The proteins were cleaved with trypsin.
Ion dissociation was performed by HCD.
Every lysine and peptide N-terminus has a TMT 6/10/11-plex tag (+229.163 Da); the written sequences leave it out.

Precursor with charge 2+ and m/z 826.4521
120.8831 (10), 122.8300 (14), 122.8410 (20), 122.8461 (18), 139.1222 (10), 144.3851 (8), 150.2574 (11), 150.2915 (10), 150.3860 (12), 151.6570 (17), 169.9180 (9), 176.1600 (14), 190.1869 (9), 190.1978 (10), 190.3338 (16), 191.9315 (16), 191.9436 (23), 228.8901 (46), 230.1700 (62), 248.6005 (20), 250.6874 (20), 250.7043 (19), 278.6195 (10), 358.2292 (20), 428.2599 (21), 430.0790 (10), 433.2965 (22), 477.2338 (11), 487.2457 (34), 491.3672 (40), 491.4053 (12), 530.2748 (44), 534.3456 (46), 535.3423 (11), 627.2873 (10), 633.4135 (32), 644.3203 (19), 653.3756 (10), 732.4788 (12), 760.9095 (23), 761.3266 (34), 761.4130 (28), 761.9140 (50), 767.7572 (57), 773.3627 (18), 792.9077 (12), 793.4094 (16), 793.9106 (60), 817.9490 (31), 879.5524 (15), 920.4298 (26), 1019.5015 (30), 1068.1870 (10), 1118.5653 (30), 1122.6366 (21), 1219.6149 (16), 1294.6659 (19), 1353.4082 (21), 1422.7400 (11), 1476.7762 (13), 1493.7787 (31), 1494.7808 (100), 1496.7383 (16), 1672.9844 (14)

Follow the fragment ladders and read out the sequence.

The neutral mass of the precursor (m/z 826.4521, 2+) is 1650.890 Da.

Series: y; read from: C-terminus; start: water plus a proton (19.018):
y2 433.2965: +414.2787 = maybe G + K(+229.16); order not shown
y3 534.3456: +101.0491 = T
y4 633.4135: +99.0679 = V
y5 732.4788: +99.0653 = V
y6 879.5524: +147.0736 = F
y8 1122.6366: +243.0842 = maybe D + Q, or E + N, or G + W; order not shown
Subtract the last y ion from the whole peptide (MH+): 529.26 = a stretch of undetermined residues

We read the b series from the N-terminus, starting from a proton (1.007):
b1 358.2292: +357.2219 = Q with the terminal +229.16
b3 530.2748: +172.0456 = maybe D + G; order not shown
b4 644.3203: +114.0455 = N
b5 773.3627: +129.0424 = E
b6 920.4298: +147.0671 = F
b7 1019.5015: +99.0717 = V
b8 1118.5653: +99.0638 = V
b9 1219.6149: +101.0496 = T
MH+ less water exceeds the last b ion by 414.27, corresponding to maybe G + K(+229.16); order not shown

Together the steps give Q<gap 172.0456>NEFVVT<gap 414.2787>, with each open stretch written as its mass.

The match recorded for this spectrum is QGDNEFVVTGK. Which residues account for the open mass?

- GD: calculated 172.048, observed 172.0456
- GK[TMT6plex]: calculated 414.279, observed 414.2787
The whole peptide comes to 1650.898 Da, against 1650.890 measured.

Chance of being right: 90%
Fragment matches: cleaved tag (230.17); b1 (358.23); y2 (433.30); b3 (530.27); y3 (534.35); b4-NH3 (627.29); y4 (633.41); b4 (644.32); y5 (732.48); b5 (773.36); precursor-NH3++ (817.95); y6 (879.55); b6 (920.43); b7 (1019.50); b8 (1118.57); y8 (1122.64); b9 (1219.61)